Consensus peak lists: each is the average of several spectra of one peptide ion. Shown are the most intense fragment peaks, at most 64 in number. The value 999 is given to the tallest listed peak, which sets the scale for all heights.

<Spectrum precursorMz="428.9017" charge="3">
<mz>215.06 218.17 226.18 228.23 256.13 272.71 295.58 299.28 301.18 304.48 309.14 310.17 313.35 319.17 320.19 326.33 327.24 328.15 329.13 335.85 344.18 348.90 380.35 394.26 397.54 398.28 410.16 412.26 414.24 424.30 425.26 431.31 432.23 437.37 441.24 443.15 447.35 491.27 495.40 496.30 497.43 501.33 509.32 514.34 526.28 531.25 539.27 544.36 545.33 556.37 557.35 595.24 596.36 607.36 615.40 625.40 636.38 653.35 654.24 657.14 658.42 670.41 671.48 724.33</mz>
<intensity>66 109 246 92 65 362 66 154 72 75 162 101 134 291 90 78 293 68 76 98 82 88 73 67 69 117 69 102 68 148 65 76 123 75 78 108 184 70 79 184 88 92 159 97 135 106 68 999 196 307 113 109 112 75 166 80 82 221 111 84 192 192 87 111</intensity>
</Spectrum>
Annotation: {"y2": 218.17, "y3": 319.17, "y4": 447.35, "y5": 544.36, "y5++": 272.71, "y6": 615.40, "b2": 228.23, "b3": 327.24, "b4": 441.24, "b5": 556.37, "b6": 670.41, "b6++": 335.85, "y3-H2O": 301.18, "b4-NH3": 424.30, "a3 or y6-H2O++": 299.28, "y5 M+1": 545.33, "b5 M+1": 557.35, "b6 M+1": 671.48}
Possible peptides:
#1 KVVNDNAPQTAK | 0.99
Elemental formula: C54H93N17O19; Calculated monoisotopic mass: 1283.6834 Da

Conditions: Species sampled: Escherichia coli. For these spectra the fragmentation method was HCD. Fragment tolerance: 0.5 m/z.